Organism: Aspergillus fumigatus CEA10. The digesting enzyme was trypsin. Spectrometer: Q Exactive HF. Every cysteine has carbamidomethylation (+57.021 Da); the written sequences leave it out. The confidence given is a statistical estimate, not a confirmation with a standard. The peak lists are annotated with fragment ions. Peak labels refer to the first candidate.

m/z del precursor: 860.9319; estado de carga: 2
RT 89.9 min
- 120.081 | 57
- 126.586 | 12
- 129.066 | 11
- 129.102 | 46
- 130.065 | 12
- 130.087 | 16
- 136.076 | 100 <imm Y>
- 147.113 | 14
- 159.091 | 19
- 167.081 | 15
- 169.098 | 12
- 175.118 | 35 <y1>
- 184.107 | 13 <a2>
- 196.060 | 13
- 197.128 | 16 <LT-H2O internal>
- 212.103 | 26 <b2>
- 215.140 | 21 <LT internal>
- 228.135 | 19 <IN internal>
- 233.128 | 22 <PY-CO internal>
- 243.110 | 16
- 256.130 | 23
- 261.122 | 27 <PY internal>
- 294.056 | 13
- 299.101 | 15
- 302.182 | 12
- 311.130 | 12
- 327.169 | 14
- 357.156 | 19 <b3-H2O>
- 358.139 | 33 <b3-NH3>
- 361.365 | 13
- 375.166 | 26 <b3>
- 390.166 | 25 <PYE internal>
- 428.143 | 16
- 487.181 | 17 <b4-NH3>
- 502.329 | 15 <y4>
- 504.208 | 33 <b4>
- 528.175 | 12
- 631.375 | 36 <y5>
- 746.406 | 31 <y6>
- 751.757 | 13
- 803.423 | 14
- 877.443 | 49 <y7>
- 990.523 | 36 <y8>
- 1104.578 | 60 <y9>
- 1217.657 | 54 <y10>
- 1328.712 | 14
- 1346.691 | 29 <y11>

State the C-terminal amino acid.
Arginine, R.

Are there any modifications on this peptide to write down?
No, none.

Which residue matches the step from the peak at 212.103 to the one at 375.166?
It works out to 163.063, which fits tyrosine (Y) (residue mass 163.063).

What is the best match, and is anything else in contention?
NPYEINLMDELTLR [99%]